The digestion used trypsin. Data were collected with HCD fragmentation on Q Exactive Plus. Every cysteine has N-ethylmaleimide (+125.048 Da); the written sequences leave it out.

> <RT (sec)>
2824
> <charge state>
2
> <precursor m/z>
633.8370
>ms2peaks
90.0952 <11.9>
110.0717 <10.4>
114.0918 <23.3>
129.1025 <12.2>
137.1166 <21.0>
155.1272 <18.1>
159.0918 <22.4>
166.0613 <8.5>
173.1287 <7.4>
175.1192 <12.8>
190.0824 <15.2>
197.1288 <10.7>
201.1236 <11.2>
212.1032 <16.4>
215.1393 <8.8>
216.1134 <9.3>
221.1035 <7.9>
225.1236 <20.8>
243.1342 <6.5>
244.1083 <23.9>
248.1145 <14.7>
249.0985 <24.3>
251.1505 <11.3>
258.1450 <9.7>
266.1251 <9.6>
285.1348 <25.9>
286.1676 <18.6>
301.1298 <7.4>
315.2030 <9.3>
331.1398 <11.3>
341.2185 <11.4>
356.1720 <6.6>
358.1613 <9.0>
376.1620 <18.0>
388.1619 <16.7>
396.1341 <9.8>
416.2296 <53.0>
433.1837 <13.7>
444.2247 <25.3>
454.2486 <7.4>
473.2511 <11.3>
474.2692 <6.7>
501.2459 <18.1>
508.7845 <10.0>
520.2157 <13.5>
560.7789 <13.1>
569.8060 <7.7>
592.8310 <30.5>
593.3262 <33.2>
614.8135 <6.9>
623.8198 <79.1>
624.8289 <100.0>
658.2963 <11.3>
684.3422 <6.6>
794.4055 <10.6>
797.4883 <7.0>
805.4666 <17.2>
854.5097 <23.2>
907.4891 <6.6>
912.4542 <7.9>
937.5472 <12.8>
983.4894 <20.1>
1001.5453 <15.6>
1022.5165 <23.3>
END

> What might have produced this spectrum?
QHM[Oxidation]GPLLEAVR (confidence 99%)

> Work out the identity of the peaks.
110.0717 -> immonium H, 175.1192 -> y1, 248.1145 -> b2-H2O, 249.0985 -> b2-NH3, 266.1251 -> b2, 396.1341 -> b3-NH3, 474.2692 -> y4, 569.8060 -> y10(2+), 624.8289 -> precursor-H2O(2+), 797.4883 -> y7, 854.5097 -> y8, 937.5472 -> y9-CH4SO, 1001.5453 -> y9

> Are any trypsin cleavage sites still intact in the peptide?
Missed sites: 0.

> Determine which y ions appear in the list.
y1, y4, y7, y8, y9 and y10.

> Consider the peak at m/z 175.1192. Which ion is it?
Assignment for m/z 175.1192: y1, i.e. the last residue (R), charge 1+.